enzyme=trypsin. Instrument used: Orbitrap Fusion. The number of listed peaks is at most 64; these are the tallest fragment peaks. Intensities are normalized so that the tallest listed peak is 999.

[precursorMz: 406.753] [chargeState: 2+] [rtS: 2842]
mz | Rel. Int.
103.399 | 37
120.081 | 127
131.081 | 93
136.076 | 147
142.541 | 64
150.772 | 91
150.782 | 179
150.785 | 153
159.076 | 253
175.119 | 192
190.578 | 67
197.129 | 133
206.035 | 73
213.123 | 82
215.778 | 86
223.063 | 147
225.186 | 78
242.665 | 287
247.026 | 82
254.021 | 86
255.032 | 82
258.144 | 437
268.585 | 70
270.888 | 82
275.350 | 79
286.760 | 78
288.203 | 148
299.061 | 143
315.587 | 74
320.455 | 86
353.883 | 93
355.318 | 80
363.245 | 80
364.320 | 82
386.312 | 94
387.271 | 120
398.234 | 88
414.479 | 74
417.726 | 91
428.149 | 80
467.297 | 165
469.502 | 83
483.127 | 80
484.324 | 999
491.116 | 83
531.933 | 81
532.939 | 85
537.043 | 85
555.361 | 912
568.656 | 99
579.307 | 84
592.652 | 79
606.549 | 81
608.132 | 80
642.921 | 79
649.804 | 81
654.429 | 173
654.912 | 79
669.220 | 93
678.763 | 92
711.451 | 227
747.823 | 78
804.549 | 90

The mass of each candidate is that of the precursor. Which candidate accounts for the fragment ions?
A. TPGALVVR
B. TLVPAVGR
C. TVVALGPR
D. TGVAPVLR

Chosen: D (TGVAPVLR).

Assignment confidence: high, 99%
Matched peaks: 175.12 is y1, 288.20 is y2, 387.27 is y3, 484.32 is y4, 242.67 is y4++, 555.36 is y5, 654.43 is y6, 711.45 is y7, 159.08 is b2, 258.14 is b3, 467.30 is y4-NH3, 131.08 is a2, 197.13 is PV internal